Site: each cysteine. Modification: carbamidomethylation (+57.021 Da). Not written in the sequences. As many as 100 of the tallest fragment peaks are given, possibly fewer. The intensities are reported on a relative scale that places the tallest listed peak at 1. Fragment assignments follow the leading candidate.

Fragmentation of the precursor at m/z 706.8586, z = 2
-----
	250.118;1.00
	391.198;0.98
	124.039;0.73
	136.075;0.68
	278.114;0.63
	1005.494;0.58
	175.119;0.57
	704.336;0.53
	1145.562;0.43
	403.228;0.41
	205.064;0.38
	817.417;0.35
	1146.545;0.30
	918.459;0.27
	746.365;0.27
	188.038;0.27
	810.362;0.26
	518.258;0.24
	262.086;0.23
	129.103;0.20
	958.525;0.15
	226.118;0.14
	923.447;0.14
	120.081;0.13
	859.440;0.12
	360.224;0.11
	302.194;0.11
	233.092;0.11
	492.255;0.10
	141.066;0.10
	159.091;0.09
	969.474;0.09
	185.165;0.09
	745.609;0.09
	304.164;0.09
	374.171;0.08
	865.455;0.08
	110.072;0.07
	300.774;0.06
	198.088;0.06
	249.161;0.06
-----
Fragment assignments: 250.118 (a2), 391.198 (b3), 136.075 (imm(Y)), 278.114 (b2), 1005.494 (y9-NH3), 746.365 (y7-CH4SO), 810.362 (y7), 129.103 (y1-H2O), 958.525 (y9-CH4SO), 923.447 (y8), 360.224 (y3), 374.171 (b3-NH3)
Candidate: NYLVLSTM(+15.99)DNVK, probable
Modified residues: oxidation on M8
Molecular formula: C61H101N15O21S
Matched intensity: 45%
Bonds covered: 5 of 11
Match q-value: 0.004
Protein: Prolyl endopeptidase (PTTT1_LOCUS8870, A0A8J9S1I5)
Precursor neutral mass: 1411.703 Da

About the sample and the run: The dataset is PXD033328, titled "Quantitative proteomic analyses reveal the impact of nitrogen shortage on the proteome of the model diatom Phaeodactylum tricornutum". In terms of species, the sample is from Phaeodactylum tricornutum. Sample details: strain: Pt1 CCMP2561; material: cells; time: 7 days. The digesting enzyme was trypsin. Spectra from Q Exactive HF, fragmentation method HCD.